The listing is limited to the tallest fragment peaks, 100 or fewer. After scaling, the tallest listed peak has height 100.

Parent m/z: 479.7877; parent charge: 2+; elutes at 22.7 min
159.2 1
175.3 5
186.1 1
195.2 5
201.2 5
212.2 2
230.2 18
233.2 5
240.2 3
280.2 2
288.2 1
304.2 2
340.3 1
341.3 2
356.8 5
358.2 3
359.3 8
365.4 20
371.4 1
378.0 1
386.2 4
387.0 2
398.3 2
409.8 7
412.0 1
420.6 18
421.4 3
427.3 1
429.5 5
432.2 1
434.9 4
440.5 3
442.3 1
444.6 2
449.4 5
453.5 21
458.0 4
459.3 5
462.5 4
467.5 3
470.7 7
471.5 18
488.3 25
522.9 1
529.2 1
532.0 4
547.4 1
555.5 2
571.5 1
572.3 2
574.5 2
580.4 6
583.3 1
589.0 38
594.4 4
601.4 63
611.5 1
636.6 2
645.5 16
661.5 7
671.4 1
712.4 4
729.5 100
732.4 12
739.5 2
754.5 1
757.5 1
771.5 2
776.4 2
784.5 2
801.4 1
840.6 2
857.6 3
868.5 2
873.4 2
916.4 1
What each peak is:
y1 175.3
b2 230.2
b3 358.2
y3 359.3
y6(2+) 365.4
y7-H2O(2+) 420.6
b4-H2O 453.5
y4 488.3
y5 601.4
y6-NH3 712.4
y6 729.5
y7-NH3 840.6
y7 857.6
Peptide: TQKLEAIR
Confidence: very strong, 99%
Other candidates: none
Mods: none
Elemental formula: C41H75N13O13
Cleavages seen: 6 of 7
Observed mass: 957.561 Da
Order not fixed by the main ion series: A6-I7

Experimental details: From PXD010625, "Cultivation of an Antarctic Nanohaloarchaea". The peptides come from proteins digested with trypsin. The instrument used was Orbitrap Fusion Lumos. Expect fragment mass errors of up to 0.5 m/z.